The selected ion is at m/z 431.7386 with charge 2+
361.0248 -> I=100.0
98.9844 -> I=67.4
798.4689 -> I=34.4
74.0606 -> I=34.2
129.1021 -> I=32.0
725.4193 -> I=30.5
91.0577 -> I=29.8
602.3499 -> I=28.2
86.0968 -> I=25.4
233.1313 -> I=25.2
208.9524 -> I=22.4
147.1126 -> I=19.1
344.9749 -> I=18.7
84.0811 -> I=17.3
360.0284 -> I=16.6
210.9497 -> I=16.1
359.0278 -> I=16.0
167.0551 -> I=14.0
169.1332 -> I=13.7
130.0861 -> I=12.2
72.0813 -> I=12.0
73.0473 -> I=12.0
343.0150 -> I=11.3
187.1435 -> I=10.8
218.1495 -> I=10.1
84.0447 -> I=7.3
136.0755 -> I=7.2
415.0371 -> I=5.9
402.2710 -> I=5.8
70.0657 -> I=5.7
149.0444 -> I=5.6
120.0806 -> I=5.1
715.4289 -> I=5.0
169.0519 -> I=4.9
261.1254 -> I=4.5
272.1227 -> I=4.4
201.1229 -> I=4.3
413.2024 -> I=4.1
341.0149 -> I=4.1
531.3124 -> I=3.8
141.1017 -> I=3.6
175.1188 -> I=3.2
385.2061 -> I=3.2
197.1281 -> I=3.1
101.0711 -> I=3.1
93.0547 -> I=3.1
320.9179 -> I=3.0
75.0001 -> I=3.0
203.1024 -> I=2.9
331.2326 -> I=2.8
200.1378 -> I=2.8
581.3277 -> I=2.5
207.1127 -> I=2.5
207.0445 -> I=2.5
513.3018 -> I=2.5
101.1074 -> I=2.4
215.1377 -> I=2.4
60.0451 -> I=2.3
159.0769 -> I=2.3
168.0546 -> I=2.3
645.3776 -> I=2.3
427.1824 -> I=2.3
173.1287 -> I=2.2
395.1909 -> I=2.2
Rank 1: M(+15.99)LAEALAK (99%)
Modifications: oxidation on M1 | Chemical formula: C37H67N9O12S | Calculated mass: 861.4630 Da | Share of listed intensity explained: 28% | Backbone bonds with an ion: 7 of 7 | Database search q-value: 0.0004 | Precursor neutral mass: 861.463 Da | Order not fixed by the main ion series: none
Fragment assignments:
84.0447,Imm-E-H2O
84.0811,Imm-K-NH3
86.0968,Imm-L/I
101.1074,Imm-K
129.1021,y1-H2O+
130.0861,y1-NH3+
147.1126,y1+
197.1281,b2-CH4SO+
200.1378,y2-H2O+
201.1229,y2-NH3+
218.1495,y2+
233.1313,a2+
261.1254,b2+
331.2326,y3+
402.2710,y4+
513.3018,y5-H2O+
531.3124,y5+
581.3277,b6-CH4SO+
602.3499,y6+
715.4289,y7+

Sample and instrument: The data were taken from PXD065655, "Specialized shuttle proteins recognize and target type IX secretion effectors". The sample material stems from Flavobacterium johnsoniae. Recorded for this sample: strain: CJ1827 (streptomycin-resistant derivative of ATCC 17061); material: cell lysate; medium: Casitone Yeast Extract (CYE); extract: anti-GFP co-immunoprecipitation after DSSO cross-linking. Protease: trypsin. Spectrometer: Q Exactive Plus. The peak lists were processed by MaxQuant, which moves fragments of known charge to their 1+ m/z.